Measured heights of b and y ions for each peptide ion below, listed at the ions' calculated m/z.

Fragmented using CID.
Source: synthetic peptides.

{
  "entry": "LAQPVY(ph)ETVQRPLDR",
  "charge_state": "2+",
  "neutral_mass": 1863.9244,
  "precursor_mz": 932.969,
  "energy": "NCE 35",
  "mzs": [313.187,442.259,500.283,509.308,557.304,656.384,678.819,683.332,728.353,752.338,776.880,784.442,840.909,845.914,876.427,881.380,982.428,984.559,1081.497,1113.601,1209.555,1356.631,1365.656,1455.699,1552.752,1575.793,1690.820],
  "intensities": [10,10,180,10,30,30,30,10,140,30,1000,100,10,10,80,60,20,40,40,20,20,50,130,40,90,10,170],
  "label": ["b3","y7(2+)","y4","b5","y9(2+)","y5","y10(2+)","b11(2+)","y11(2+)","b6","y12(2+)","y6","y13(2+)","b14(2+)","y14(2+)","b7","b8","y8","b9","y9","b10","y10","b11","y11","y12","b13","b14"]
}

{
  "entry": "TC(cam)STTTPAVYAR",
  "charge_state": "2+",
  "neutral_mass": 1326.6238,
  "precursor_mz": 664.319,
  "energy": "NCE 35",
  "mzs": [246.156,262.086,349.118,409.219,450.165,508.288,533.780,551.213,579.325,613.795,652.261,676.378,777.425,878.473,919.419,979.521,1066.553,1082.482,1153.519],
  "intensities": [38,231,64,321,64,38,13,77,26,38,115,1000,449,333,128,192,756,26,13],
  "label": ["y2","b2","b3","y3","b4","y4","y10(2+)","b5","y5","y11(2+)","b6","y6","y7","y8","b9","y9","y10","b10","b11"]
}

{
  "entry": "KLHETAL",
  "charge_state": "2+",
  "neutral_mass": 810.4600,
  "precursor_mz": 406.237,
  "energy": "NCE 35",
  "mzs": [132.102,203.139,242.186,304.187,305.171,340.690,342.190,379.245,433.229,508.288,570.288,609.336,680.373,683.372],
  "intensities": [140,130,50,50,50,1000,20,250,60,110,110,130,310,40],
  "label": ["y1","y2","b2","y3","b5(2+)","b6(2+)","y6(2+)","b3","y4","b4","y5","b5","b6","y6"]
}

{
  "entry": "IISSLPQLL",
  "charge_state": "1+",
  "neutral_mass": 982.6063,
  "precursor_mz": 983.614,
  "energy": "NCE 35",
  "mzs": [401.239,470.297,514.324,583.381,670.413,739.435,757.445,852.519],
  "intensities": [20,1000,50,60,40,90,70,350],
  "label": ["b4","y4","b5","y5","y6","b7","y7","b8"]
}

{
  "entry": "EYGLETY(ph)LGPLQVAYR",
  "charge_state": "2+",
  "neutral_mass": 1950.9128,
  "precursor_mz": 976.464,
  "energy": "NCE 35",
  "mzs": [338.182,350.135,409.219,463.219,508.288,592.261,630.313,636.346,680.837,693.309,745.358,749.430,801.900,830.411,846.483,903.505,911.942,936.339,1016.589,1049.423,1106.444,1203.497,1259.618,1316.581,1360.666,1444.640,1489.709,1543.708,1602.793,1614.745,1777.808],
  "intensities": [70,20,200,10,160,50,10,140,50,60,70,20,50,90,650,1000,140,180,490,230,190,20,210,50,290,120,50,100,10,70,60],
  "label": ["y2","b3","y3","b4","y4","b5","y10(2+)","y5","y11(2+)","b6","y12(2+)","y6","y13(2+)","y14(2+)","y7","y8","y15(2+)","b7","y9","b8","b9","b10","y10","b11","y11","b12","y12","b13","y13","b14","b15"]
}

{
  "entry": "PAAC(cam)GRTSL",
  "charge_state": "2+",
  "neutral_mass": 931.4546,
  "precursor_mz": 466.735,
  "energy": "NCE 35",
  "mzs": [169.097,219.134,240.134,307.147,320.182,347.171,357.671,382.690,400.165,401.187,418.208,457.186,476.283,533.304,613.287,693.335,714.335,764.372,801.367,835.409],
  "intensities": [290,20,160,20,10,40,60,50,190,250,30,200,20,310,40,380,20,1000,30,330],
  "label": ["b2","y2","b3","b6(2+)","y3","y6(2+)","b7(2+)","y7(2+)","b4","b8(2+)","y8(2+)","b5","y4","y5","b6","y6","b7","y7","b8","y8"]
}

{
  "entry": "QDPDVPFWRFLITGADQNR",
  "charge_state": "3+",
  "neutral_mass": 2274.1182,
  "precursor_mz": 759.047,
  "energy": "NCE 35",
  "mzs": [244.093,381.180,417.220,437.723,532.247,555.241,603.284,645.849,660.306,701.351,738.889,799.362,808.417,860.950,872.446,874.438,910.484,967.997,987.522,1016.524],
  "intensities": [30,20,70,90,40,60,40,40,150,40,20,40,40,820,20,80,270,30,10,1000],
  "label": ["b2","y7(2+)","y3","y8(2+)","y4","b5","y5","y11(2+)","y6","b11(2+)","y12(2+)","b7","b13(2+)","y14(2+)","b15(2+)","y8","y15(2+)","y16(2+)","y9","y17(2+)"]
}